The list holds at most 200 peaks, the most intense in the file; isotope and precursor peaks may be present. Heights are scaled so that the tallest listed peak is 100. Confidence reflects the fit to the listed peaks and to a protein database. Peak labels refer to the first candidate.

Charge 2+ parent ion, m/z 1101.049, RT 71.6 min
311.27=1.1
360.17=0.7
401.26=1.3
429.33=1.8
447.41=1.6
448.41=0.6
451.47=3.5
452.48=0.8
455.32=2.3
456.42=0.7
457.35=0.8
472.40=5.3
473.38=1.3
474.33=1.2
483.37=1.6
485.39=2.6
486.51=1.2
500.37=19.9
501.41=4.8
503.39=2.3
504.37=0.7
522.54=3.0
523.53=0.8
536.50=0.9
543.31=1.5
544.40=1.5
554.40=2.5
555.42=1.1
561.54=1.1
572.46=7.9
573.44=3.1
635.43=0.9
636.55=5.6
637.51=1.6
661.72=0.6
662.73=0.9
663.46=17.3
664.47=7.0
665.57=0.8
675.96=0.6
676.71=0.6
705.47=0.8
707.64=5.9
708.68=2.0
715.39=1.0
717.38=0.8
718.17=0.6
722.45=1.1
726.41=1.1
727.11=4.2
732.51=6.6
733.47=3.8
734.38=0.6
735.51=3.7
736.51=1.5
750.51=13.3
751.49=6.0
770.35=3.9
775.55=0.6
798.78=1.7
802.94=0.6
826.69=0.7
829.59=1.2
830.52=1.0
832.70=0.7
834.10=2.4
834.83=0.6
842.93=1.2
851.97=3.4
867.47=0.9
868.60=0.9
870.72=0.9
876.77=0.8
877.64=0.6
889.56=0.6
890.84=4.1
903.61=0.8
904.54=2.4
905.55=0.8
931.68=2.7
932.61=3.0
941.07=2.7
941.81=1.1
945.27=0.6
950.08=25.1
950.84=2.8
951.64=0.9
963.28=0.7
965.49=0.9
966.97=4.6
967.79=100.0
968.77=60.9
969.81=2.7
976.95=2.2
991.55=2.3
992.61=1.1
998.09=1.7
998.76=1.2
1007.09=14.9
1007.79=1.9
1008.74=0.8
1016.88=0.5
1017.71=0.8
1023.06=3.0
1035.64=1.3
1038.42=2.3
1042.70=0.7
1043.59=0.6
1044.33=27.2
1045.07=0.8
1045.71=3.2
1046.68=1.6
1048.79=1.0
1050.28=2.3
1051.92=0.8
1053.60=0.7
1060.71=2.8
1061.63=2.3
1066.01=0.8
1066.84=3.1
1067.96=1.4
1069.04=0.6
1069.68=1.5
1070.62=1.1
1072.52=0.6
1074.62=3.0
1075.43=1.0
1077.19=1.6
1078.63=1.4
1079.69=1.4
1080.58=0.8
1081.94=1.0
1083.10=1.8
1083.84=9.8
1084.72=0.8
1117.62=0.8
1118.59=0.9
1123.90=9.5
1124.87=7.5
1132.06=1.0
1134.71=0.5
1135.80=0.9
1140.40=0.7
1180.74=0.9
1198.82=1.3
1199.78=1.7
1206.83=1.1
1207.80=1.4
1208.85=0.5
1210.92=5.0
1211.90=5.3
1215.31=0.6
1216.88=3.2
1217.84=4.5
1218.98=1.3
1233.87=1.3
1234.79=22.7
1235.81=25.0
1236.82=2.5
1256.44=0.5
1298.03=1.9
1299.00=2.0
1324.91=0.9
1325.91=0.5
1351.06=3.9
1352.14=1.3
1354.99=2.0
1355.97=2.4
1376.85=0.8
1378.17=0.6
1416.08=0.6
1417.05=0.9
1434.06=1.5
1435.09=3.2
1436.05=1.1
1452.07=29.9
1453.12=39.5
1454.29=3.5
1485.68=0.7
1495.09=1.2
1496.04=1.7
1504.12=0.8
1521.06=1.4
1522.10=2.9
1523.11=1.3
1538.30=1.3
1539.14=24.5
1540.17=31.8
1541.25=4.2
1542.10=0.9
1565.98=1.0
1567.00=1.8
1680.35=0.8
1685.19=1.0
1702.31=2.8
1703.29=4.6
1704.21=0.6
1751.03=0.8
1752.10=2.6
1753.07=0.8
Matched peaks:
* 451.47 = y1 +K[TMTpro]
* 522.54 = y2 +A
* 636.55 = y3 +N
* 707.64 = y4 +A
* 967.79 = y6 +PY
* 1066.84 = y7 +V
* 1123.90 = y8 +G
* 1210.92 = y9 +S
* 1354.99 = y11 +GS
* 1452.07 = y12 +P
* 1539.14 = y13 +S
* 500.37 = b4
* 663.46 = b5 +Y
* 750.51 = b6 +S
* 904.54 = b8 +PG
* 991.55 = b9 +S
* 1234.79 = b12 +SGV
* 732.51 = b6-H2O
* 1060.71 = b10-H2O
* 1216.88 = b12-H2O
* 1217.84 = b12-NH3
* 472.40 = a4
* 452.48 = y1 isotope
* 501.41 = b4 isotope
* 523.53 = y2 isotope
* 637.51 = y3 isotope
* 664.47 = b5 isotope
* 708.68 = y4 isotope
* 751.49 = b6 isotope
* 905.55 = b8 isotope
* 968.77 = y6 isotope
* 992.61 = b9 isotope
* 1067.96 = y7 isotope
* 1124.87 = y8 isotope
* 1218.98 = b12-NH3 isotope
Proposed peptide: [Acetyl]-M[Oxidation]NPVYSPGSSGVPYANAK[TMTpro], 99%
Molecular formula: C91[13C]7H150N22[15N]2O31S
Backbone bonds with an ion: 13 of 17
Protein match: Myelin-associated neurite-outgrowth inhibitor (FAM168B, A1KXE4)
Observed mass: 2200.083 Da
Stretches of unproven order: M1-V4, P13-Y14

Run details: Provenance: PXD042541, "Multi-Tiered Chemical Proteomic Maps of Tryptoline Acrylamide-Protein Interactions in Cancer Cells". This one is from Homo sapiens. The study maps protein targets of stereochemically defined, alkyne-tagged tryptoline acrylamide electrophiles (stereoprobes) in human cancer cells. It combines protein-directed and cysteine-directed activity-based protein profiling of compound-treated cells. Each run appears to combine several compound treatments in one multiplexed sample. The digesting enzyme was trypsin. The peptide ions were fragmented by CID. Expect fragment mass errors of up to 0.5 m/z.